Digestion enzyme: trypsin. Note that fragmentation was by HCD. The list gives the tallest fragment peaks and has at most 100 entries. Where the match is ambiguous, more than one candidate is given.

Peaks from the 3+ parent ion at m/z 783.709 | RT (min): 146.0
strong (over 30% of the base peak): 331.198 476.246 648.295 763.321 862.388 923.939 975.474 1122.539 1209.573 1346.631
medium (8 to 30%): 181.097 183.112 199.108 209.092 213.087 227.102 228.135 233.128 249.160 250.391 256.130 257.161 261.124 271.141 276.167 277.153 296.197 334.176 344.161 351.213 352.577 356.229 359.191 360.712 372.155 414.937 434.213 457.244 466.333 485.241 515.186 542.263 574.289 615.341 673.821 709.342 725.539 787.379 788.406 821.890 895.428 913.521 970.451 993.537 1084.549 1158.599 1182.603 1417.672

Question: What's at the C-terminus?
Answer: R, that is, arginine.

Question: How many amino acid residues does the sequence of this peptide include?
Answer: Residues: 22.

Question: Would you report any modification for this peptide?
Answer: No.

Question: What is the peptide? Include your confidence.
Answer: EPYLGFGPAAHSFLVDGDAETR
Probability: 99%

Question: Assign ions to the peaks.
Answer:
199.108	a2+
209.092	b2-H2O+
227.102	b2+
233.128	internal PY-CO
249.160	internal YL-CO
261.124	internal PY
276.167	y2+
277.153	internal YL
334.176	internal YLG
372.155	b3-H2O+
476.246	y4+
485.241	b4-H2O+
542.263	b5-H2O+
648.295	y6+
673.821	y12++
709.342	y13++
763.321	y7+
821.890	y16++
862.388	y8+
895.428	y17++
923.939	y18++
975.474	y9+
1122.539	y10+
1209.573	y11+
1346.631	y12+
1417.672	y13+
Apparently also in the isolation window: GIGGVVLFDYDVPSK (2+), giving b3+ 228.135, y3+ 331.198, y8+ 970.451, y10+ 1182.603